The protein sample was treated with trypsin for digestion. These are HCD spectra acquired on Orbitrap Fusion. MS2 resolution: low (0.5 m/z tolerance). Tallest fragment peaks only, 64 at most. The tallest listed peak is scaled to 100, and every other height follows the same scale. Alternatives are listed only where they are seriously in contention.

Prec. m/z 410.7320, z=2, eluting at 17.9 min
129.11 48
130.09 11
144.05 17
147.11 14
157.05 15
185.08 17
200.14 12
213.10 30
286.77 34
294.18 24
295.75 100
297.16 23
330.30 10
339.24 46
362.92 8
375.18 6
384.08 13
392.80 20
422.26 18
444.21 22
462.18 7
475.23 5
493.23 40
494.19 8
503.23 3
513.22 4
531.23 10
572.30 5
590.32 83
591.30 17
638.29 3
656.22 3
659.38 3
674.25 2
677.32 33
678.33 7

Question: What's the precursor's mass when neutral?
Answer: M = (m/z − 1.00728) × 2 = 819.449 Da.

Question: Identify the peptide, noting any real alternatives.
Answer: (ac)-TSPAKFK [confident, 99%]

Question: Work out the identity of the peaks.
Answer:
- y5++, 295.75
- y5+, 590.32
- y1-H2O+, 129.11
- y6++, 339.24
- y4+, 493.23
- y6+, 677.32
- b2-H2O+, 213.10
- y2+, 294.18
- y3+, 422.26
- y5+ isotope, 591.30
- b1+, 144.05
- y1+, 147.11
- y6-H2O++, 330.30
- y4+ isotope, 494.19
- y6+ isotope, 678.33
- y4-H2O+, 475.23
- y5-H2O+, 572.30
- y6-H2O+, 659.38
- b6-H2O+, 656.22
- b6+, 674.25

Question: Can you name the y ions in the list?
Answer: y1, y2, y3, y4, y5 and y6.

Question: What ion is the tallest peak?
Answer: m/z 295.75 is y5++: the last 5 residues (PAKFK), charge 2+.

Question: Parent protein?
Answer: SLIT-ROBO Rho GTPase-activating protein 2 (Srgap2, Q91Z67), residues 2 to 8.

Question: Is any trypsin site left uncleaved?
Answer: It contains 1, located after K5.